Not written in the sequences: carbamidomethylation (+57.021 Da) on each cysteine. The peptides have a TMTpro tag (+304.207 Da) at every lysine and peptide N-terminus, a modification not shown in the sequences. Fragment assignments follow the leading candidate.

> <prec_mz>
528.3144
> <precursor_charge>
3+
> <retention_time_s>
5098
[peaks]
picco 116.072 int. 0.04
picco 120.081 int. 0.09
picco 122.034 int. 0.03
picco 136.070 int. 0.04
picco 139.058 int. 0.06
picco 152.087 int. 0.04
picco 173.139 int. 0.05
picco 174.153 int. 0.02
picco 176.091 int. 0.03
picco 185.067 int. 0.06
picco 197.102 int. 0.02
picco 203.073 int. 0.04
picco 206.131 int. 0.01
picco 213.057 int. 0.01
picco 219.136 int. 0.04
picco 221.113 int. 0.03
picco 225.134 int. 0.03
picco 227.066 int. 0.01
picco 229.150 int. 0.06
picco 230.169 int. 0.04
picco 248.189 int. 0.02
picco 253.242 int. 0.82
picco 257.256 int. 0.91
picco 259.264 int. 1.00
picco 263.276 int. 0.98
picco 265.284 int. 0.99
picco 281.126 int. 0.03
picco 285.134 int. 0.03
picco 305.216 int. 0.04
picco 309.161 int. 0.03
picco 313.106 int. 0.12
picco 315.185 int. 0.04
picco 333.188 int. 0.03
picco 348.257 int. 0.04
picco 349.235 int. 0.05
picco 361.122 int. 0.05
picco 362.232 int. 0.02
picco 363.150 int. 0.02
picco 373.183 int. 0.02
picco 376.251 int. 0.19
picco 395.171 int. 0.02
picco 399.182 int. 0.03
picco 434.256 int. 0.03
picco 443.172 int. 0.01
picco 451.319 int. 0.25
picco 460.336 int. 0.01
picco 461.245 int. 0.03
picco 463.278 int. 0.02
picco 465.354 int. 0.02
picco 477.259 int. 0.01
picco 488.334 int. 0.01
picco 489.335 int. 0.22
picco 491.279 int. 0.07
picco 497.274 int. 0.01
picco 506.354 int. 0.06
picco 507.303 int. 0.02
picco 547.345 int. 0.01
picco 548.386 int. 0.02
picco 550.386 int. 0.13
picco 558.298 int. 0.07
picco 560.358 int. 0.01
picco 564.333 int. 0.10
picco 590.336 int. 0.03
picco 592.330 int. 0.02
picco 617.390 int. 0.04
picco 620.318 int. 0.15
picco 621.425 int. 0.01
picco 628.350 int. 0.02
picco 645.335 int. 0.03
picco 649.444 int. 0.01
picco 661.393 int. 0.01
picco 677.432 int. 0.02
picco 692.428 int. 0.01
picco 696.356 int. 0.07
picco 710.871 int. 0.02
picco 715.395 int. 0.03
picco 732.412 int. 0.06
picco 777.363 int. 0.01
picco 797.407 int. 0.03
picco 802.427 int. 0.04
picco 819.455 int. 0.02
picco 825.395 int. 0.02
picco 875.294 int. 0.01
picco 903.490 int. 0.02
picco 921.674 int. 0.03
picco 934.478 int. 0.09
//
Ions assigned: y1 451.32, y2 550.39, b1 376.25, b2 489.34, b3 617.39, b4 732.41, b5 819.46, b6 934.48, b4-NH3 715.40, b5-NH3 802.43, a1 348.26, tag ion 305.22
Putative IDs:
1. ALQDSDVVK [probable]
Mods: only the fixed ones | Molecular formula: C57[13C]14H121N13[15N]4O22 | Calculated mass: 1581.9223 Da | Bonds covered: 8 of 8 | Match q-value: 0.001 | Organism: Cricetulus griseus | Residues whose order the peaks leave open: none

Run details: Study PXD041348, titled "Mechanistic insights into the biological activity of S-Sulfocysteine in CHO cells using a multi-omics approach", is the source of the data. The sample analysed here came from Cricetulus griseus. The enzyme used for digestion was trypsin. Instrument of acquisition: timsTOF Pro.